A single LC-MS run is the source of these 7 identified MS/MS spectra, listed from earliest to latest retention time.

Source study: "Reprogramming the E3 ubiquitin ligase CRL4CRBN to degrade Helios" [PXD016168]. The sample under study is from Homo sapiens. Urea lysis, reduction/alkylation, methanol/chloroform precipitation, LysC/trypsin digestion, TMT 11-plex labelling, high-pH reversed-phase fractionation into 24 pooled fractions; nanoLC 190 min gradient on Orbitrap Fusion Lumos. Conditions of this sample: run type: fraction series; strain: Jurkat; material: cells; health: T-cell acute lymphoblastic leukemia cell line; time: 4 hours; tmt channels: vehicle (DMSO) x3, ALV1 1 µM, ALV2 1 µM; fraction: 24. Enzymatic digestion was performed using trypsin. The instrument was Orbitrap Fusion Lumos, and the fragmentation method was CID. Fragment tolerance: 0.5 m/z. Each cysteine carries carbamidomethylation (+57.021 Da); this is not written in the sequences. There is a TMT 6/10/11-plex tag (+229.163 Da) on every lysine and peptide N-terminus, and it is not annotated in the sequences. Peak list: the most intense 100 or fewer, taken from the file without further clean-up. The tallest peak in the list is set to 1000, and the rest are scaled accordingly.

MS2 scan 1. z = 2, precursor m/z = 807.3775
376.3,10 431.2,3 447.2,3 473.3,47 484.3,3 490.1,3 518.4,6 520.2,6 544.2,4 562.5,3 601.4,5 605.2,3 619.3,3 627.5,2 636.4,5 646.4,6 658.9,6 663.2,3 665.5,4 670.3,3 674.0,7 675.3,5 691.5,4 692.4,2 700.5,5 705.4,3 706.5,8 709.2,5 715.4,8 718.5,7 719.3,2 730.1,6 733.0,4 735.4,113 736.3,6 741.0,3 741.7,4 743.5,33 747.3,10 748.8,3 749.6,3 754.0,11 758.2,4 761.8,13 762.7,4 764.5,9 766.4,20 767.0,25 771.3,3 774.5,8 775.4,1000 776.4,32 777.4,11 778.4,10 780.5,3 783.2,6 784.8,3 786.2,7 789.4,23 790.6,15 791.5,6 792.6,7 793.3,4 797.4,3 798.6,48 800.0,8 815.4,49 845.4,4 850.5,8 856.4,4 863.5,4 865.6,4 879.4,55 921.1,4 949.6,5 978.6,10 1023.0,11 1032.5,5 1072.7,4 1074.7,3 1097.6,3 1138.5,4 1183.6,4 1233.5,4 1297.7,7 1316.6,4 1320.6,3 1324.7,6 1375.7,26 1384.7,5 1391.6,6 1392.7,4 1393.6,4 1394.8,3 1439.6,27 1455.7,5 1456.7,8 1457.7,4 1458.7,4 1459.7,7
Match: SNSM(+15.99)VDVCSVDR
P(correct): 0.90
Explained peaks:
735.4 y6
736.3 y6 isotope
798.6 precursor-H2O++
879.4 b6
1439.6 b11

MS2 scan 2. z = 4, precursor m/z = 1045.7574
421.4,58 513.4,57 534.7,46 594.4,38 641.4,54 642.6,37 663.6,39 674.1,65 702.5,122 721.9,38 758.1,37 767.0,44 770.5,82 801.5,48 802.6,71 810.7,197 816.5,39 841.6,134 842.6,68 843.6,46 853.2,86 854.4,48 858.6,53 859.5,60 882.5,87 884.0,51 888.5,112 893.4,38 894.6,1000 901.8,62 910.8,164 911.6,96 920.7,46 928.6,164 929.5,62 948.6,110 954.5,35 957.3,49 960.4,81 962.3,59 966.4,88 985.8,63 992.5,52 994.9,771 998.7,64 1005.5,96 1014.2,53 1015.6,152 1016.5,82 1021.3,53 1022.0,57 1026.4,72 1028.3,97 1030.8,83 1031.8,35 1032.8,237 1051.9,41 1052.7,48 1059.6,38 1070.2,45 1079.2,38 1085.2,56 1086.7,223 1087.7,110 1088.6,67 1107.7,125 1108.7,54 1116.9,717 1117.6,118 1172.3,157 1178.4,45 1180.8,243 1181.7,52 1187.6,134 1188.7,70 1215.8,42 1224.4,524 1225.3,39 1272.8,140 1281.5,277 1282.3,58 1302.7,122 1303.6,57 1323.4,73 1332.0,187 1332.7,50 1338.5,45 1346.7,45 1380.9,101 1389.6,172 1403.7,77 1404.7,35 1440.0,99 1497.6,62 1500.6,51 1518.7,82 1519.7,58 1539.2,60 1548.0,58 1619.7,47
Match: SPVQEASSATDTDTNSQEDPADTASVSSLSLSTGHTK
P(correct): 0.99
Explained peaks:
513.4 b3
641.4 b4
767.0 y13++
770.5 b5
810.7 b14++ or y22-H2O+++
841.6 b6
842.6 b6 isotope
853.2 y15++
859.5 y6
888.5 y24+++
928.6 b7
929.5 b7 isotope
960.4 y26+++
994.9 y18++
1015.6 b8
1016.5 b8 isotope
1030.8 b18-H2O++
1059.6 y8
1086.7 b9
1087.7 b9 isotope
1107.7 y20-H2O++
1116.9 y20++
1180.8 y21++ or y33+++
1187.6 b10
1188.7 b10 isotope
1224.4 y22++
1281.5 y23++
1302.7 b11
1303.6 b11 isotope
1332.0 y24++
1346.7 y11
1389.6 y25++
1403.7 b12
1404.7 b12 isotope
1440.0 y26++
1518.7 b13
1519.7 b13 isotope
1548.0 y28++

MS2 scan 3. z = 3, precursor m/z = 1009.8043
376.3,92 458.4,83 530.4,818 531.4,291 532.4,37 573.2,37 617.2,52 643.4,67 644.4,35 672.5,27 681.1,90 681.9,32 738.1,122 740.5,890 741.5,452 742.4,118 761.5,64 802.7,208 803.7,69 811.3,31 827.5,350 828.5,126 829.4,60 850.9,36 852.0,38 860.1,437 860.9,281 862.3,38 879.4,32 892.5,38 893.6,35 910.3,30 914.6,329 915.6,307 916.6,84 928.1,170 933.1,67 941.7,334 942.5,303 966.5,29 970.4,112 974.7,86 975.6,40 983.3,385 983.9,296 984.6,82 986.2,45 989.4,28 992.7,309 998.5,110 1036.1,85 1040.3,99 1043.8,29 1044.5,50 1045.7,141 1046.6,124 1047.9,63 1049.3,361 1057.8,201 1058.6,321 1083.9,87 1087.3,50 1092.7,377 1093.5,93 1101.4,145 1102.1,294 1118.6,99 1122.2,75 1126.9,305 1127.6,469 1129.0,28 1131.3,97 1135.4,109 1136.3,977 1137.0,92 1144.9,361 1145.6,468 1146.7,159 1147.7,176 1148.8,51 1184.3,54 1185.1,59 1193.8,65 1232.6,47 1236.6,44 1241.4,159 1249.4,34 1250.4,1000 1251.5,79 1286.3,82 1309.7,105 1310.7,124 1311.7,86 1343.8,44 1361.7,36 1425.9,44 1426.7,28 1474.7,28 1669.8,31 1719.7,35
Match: LDSSEMDHSENEDYTMSSPLPGK
P(correct): 0.99
Explained peaks:
376.3 y1
458.4 b2
530.4 y3
531.4 y3 isotope
643.4 y4
644.4 y4 isotope
681.1 b10++
738.1 b11++
740.5 y5
741.5 y5 isotope
761.5 b5
802.7 b12++
827.5 y6
828.5 y6 isotope
850.9 b13-H2O++
860.1 b13++
892.5 b6
914.6 y7
941.7 b14++
989.4 b7-H2O
1045.7 y8
1057.8 b16++
1101.4 b17++
1144.9 b18++
1146.7 y9
1309.7 y10
1474.7 b11

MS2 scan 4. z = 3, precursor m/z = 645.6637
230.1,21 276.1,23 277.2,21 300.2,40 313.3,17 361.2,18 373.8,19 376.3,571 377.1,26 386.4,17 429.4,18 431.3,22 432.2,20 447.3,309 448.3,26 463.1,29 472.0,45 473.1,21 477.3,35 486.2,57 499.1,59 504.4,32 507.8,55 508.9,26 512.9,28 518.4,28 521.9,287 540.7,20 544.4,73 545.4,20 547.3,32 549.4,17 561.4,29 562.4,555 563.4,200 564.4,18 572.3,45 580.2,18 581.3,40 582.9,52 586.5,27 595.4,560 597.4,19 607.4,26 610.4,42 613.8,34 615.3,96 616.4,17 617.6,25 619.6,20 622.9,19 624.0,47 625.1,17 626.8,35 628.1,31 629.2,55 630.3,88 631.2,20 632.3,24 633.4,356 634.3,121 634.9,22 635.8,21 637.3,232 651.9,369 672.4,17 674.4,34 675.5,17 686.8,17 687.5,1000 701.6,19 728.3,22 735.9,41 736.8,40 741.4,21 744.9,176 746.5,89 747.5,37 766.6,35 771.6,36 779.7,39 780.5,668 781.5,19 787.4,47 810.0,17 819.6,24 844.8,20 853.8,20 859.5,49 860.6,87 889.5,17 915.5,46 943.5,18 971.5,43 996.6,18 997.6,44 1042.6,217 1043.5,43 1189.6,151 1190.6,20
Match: MYGCTEAFLADAK
P(correct): 0.99
Explained peaks:
376.3 y1
377.1 y1 isotope
447.3 y2
448.3 y2 isotope
486.2 b6++
521.9 b7++
544.4 y3-H2O
545.4 y3-H2O isotope
547.3 y8++
562.4 y3
563.4 y3 isotope
581.3 b3
595.4 b8++
615.3 y4-H2O
616.4 y4-H2O isotope
633.4 y4
634.3 y4 isotope
651.9 b9++
687.5 b10++
741.4 b4
744.9 b11++
746.5 y5
747.5 y5 isotope
780.5 b12++
971.5 b6
1042.6 b7
1043.5 b7 isotope
1189.6 b8
1190.6 b8 isotope

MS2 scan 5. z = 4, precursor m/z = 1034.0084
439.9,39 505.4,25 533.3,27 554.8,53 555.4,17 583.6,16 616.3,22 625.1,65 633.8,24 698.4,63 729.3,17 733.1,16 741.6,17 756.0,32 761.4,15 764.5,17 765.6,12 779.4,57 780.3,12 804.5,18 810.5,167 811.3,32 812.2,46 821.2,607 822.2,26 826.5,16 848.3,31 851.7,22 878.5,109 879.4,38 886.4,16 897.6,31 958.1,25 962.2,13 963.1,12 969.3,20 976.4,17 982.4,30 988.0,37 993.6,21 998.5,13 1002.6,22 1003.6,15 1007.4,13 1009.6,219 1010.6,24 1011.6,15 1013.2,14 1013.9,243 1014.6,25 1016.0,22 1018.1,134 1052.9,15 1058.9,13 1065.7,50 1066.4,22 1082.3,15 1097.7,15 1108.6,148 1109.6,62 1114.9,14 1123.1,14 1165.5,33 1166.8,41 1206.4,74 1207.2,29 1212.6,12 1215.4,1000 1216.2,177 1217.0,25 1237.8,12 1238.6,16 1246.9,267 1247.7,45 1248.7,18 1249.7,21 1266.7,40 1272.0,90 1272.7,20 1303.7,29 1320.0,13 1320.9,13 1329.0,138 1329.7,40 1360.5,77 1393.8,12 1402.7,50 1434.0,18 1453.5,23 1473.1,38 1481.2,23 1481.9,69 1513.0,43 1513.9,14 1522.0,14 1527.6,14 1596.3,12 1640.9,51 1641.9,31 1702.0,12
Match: NANSYVMVGTFNLPSDGSAVDVHINM(+15.99)EQAPIQSEPR
P(correct): 0.90
Explained peaks:
779.4 b5
780.3 b5 isotope
821.2 b13++
878.5 b6
897.6 y8
1009.6 b7
1010.6 b7 isotope
1108.6 b8
1109.6 b8 isotope
1165.5 b9
1246.9 y23++
1249.7 b10-NH3
1266.7 b10
1640.9 b13
1641.9 b13 isotope

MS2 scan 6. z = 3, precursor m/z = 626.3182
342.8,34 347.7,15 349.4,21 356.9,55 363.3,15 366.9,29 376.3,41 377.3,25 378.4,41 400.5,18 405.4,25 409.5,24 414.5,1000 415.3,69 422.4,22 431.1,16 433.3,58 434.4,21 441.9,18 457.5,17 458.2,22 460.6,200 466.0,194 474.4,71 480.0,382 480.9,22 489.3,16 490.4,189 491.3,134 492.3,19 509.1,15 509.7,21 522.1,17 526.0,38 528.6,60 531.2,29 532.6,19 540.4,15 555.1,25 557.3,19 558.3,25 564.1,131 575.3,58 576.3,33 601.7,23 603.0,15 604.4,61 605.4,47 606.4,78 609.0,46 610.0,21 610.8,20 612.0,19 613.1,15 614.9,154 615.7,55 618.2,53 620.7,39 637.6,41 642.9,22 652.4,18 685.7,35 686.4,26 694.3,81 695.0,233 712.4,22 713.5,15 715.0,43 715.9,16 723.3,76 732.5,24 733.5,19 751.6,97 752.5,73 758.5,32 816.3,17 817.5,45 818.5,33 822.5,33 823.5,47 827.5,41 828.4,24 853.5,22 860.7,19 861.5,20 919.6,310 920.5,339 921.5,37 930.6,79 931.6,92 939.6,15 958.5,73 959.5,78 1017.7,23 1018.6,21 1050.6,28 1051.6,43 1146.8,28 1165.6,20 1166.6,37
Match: FPTHDMPAFIQMGR
P(correct): 0.99
Explained peaks:
349.4 a1
414.5 b5++
460.6 y8++
474.4 b2
480.0 b6++
564.1 b8++
604.4 y5
712.4 b4
751.6 y6
822.5 y7
827.5 b5
828.4 b5 isotope
919.6 y8
958.5 b6
1050.6 y9

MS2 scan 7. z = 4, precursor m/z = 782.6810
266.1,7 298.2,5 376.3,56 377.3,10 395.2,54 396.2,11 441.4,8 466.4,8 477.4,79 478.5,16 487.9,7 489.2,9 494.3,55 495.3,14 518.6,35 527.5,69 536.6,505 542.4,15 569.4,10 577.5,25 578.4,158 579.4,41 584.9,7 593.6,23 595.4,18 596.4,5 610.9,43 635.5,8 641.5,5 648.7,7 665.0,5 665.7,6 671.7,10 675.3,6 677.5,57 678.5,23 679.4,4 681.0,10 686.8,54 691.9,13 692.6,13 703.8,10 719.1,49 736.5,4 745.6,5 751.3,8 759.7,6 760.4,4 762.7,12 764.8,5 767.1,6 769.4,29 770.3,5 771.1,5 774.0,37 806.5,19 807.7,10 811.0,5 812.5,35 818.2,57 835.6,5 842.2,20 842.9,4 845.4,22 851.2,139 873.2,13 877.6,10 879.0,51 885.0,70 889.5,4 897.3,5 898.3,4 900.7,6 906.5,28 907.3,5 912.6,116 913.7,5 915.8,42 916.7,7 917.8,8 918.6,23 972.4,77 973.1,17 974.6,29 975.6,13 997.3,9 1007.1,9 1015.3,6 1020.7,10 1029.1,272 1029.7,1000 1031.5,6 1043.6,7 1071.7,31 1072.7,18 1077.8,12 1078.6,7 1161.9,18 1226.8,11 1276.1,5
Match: EPLPPIQQHIWNM(+15.99)LNPPAEVTTK
P(correct): 0.99
Explained peaks:
376.3 y1
377.3 y1 isotope
477.4 y2
478.5 y2 isotope
536.6 y8++
578.4 y3
579.4 y3 isotope
593.6 y9++
677.5 y4
678.5 y4 isotope
842.2 b12++
906.5 b13-H2O++
972.4 b14++
974.6 y7
975.6 y7 isotope
1029.1 b15++
1071.7 y8
1072.7 y8 isotope